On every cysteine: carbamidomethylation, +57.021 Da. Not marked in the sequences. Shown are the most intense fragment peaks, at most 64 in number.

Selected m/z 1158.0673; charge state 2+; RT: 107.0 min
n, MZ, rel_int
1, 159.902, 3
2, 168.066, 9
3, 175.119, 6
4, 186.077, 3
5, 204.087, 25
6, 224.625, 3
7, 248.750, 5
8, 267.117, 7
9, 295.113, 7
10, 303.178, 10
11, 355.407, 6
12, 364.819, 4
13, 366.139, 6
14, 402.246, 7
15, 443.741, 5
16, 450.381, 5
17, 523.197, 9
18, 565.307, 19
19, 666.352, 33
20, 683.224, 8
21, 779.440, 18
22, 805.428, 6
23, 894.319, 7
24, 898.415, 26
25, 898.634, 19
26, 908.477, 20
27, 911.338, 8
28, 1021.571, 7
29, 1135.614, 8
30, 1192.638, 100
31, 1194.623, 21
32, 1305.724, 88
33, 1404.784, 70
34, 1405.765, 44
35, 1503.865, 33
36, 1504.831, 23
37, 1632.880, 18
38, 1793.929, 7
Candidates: {"M[Oxidation]FNNCEVVLGNLEITYVQR": "very high, 99%"}
Theoretical neutral mass: 2314.1086 Da | Backbone bonds with an ion: 16 of 18 | Residues the ladder does not order: M1-F2
Fragment matches: y1 175.119 | a2 267.117 | b2 295.113 | y2 303.178 | y3 402.246 | b4 523.197 | y4 565.307 | y5 666.352 | b5 683.224 | y6 779.440 | b7-NH3 894.319 | y7 908.477 | b7 911.338 | y8 1021.571 | y9 1135.614 | y10 1192.638 | y11 1305.724 | y12 1404.784 | y13 1503.865 | y14 1632.880

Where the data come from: Species of origin: Homo sapiens. Proteins were cut into peptides with trypsin. Fragmented by HCD.